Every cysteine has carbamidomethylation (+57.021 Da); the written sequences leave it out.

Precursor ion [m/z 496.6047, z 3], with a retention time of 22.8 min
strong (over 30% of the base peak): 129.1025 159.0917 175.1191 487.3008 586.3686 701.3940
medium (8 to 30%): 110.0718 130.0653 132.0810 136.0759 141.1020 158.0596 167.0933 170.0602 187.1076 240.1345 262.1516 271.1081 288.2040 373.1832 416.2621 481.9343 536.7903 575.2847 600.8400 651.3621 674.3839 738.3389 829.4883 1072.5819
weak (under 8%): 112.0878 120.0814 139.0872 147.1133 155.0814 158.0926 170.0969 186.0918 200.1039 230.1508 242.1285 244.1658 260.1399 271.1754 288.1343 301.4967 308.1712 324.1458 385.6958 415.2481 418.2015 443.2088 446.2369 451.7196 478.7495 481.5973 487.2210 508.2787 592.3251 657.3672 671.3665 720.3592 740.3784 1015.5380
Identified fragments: imm. R-NH3 at 112.0878 | y1-NH3 at 158.0926 | imm. W at 159.0917 | y1 at 175.1191 | b3-NH3++ at 200.1039 | internal TK at 230.1508 | a2 at 260.1399 | y2-NH3 at 271.1754 | b2 at 288.1343 | y2 at 288.2040 | b7-NH3++ at 385.6958 | y7++ at 415.2481 | y3 at 416.2621 | b8-NH3++ at 443.2088 | b8++ at 451.7196 | y4 at 487.3008 | y9++ at 508.2787 | y10++ at 536.7903 | y5 at 586.3686 | y11-NH3++ at 592.3251 | y11++ at 600.8400 | y12++ at 651.3621 | y6 at 701.3940 | y7 at 829.4883 | y10 at 1072.5819
Match: WTKGGEKDVAQIR, probability 0.99
Modified residues: none; Precursor error: +2.0 ppm; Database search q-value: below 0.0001; Protein: Large ribosomal subunit protein bL9 (rplI, A0ABY6IBA9); Protein positions: 39-51; Residues whose order the peaks leave open: G5-E6

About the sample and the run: Organism of origin: Streptomyces peucetius subsp. caesius. The enzyme used for digestion was trypsin. Spectra were acquired by HCD fragmentation; the instrument was Q Exactive HF.